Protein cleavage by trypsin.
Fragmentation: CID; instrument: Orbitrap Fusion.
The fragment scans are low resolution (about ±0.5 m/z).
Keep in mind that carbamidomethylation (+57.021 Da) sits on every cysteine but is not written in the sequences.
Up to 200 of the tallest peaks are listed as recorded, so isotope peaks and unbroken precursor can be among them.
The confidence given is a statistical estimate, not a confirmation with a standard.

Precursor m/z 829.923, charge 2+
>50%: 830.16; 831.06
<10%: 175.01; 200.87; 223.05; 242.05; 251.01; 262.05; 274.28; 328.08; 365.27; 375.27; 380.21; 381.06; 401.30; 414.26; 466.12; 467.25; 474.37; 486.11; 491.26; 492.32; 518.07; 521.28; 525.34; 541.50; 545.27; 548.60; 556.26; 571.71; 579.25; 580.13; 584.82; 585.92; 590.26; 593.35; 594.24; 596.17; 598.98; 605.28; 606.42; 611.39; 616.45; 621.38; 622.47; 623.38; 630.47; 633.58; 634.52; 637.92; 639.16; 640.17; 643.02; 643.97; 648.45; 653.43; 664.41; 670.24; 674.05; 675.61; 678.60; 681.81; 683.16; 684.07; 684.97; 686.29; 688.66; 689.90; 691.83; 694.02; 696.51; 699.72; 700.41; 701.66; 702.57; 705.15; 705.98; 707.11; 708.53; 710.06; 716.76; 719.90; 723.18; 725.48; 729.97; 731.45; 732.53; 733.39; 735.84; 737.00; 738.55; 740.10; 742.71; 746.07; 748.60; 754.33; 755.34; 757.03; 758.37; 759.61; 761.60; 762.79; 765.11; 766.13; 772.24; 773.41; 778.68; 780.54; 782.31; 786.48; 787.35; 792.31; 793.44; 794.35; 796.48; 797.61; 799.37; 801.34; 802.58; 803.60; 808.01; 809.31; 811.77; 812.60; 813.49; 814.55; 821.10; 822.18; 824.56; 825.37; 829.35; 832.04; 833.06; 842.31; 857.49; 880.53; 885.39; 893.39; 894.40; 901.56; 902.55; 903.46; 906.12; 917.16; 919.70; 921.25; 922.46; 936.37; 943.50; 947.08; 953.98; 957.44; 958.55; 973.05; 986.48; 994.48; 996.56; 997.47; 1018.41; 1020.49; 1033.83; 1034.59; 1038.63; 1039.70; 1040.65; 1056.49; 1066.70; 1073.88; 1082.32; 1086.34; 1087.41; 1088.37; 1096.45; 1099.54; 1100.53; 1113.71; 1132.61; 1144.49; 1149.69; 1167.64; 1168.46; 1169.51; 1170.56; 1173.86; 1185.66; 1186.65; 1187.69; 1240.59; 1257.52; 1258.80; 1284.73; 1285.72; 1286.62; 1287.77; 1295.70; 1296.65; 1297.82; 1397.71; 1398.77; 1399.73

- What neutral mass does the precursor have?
  Mass (neutral) 1657.831 Da, computed as (m/z − 1.00728) × 2.

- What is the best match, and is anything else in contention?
  SYLQEHAQEVVLDK
Match probability: 0.99

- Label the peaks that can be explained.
  y2 262.05; y3 375.27; y4 474.37; b4 492.32; b5 621.38; y11(2+) 648.45; y12(2+) 705.15; b6 758.37; prec-H2O(2+) 821.10; y8 901.56; y8 M+1 902.55; b8 957.44; b8 M+1 958.55; y9 1038.63; y9 M+1 1039.70; y10 1167.64; y10 M+1 1168.46; b10 1185.66; b11 1284.73; b11 M+1 1285.72; y11 1295.70; y11 M+1 1296.65; b12 1397.71; b12 M+1 1398.77

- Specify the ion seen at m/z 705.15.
  The peak at m/z 705.15 is assigned to y12(2+), which represents the last 12 residues (LQEHAQEVVLDK), charge 2+.

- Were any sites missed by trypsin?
  No.

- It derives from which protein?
  Pumilio homolog 3 (PUM3, Q15397), residues 492 to 505.

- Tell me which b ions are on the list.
  b4, b5, b6, b8, b10, b11 and b12.